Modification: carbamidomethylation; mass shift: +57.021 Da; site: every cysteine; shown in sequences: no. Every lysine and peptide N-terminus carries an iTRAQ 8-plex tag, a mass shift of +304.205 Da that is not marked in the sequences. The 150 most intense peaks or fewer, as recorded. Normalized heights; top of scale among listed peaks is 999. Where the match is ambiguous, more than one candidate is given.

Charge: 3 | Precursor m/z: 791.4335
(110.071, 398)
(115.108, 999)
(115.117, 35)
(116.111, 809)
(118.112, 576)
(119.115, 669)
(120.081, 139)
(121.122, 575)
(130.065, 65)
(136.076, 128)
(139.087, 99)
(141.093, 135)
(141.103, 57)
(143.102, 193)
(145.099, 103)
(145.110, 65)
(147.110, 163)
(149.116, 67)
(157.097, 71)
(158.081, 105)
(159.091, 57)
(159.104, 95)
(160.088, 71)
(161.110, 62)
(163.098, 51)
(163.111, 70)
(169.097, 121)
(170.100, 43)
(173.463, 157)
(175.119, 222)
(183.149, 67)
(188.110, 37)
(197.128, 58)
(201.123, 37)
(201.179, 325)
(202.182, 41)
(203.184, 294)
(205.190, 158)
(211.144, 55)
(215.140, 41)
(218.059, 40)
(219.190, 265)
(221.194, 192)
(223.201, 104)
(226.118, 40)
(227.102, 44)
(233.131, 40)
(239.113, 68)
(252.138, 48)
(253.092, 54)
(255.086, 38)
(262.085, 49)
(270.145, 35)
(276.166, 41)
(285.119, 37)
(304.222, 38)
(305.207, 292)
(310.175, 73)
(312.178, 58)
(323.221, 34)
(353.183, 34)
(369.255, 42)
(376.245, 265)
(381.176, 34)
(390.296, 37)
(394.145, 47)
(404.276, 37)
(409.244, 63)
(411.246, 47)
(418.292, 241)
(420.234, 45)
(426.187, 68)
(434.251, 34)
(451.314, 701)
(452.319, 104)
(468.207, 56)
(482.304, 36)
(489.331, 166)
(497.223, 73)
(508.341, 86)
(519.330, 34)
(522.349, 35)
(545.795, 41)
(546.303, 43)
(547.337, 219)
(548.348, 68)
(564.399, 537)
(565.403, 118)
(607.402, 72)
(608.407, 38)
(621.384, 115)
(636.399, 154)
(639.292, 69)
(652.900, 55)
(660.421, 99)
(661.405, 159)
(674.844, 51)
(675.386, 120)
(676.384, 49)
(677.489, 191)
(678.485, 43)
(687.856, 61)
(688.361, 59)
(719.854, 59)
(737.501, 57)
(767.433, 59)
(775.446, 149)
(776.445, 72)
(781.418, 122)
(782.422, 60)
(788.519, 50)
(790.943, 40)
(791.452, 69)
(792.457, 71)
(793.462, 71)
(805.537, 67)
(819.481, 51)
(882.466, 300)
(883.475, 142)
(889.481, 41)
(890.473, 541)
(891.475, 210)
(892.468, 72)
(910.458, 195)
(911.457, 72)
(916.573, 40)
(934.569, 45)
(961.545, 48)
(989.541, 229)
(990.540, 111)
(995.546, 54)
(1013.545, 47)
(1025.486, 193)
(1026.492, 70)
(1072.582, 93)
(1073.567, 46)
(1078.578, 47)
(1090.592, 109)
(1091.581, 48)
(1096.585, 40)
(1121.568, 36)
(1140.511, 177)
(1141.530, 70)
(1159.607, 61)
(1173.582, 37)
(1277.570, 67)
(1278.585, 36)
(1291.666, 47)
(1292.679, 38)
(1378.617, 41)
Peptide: LELDDVTSNM[+15.9949]EQIIK
Match probability: 99%
Theoretical neutral mass: 2371.2766 Da
Mass error: +0.9 ppm
Share of listed intensity explained: 43%
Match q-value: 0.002
Neutral mass: 2371.279 Da
Explained peaks:
tag reporter 115.108
tag reporter 115.117
tag reporter 116.111
tag reporter 118.112
tag reporter 119.115
tag reporter 121.122
a1+ 390.296
b1+ 418.292
y1+ 451.314
y1+ 13C 452.319
b2+ 547.337
y2+ 564.399
y2+ 13C 565.403
b3+ 660.421
y3+ 677.489
b4+ 775.446
b4+ 13C 776.445
y4-NH3+ 788.519
y4+ 805.537
b5+ 890.473
b5+ 13C 891.475
y5-H2O+ 916.573
y5+ 934.569
a6+ 961.545
b6+ 989.541
b6+ 13C 990.540
b7-H2O+ 1072.582
b7+ 1090.592
b8-H2O+ 1159.607
b9+ 1291.666
b9+ 13C 1292.679

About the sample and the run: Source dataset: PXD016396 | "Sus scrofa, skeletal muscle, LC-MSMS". The material is from Sus scrofa domesticus. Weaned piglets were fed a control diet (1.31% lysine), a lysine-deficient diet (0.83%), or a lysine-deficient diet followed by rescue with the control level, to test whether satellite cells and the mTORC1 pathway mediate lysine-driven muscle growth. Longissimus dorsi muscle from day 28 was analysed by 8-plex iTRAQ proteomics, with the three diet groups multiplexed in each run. Enzymatic digestion was performed using trypsin. Fragmentation: HCD; instrument: Orbitrap Fusion.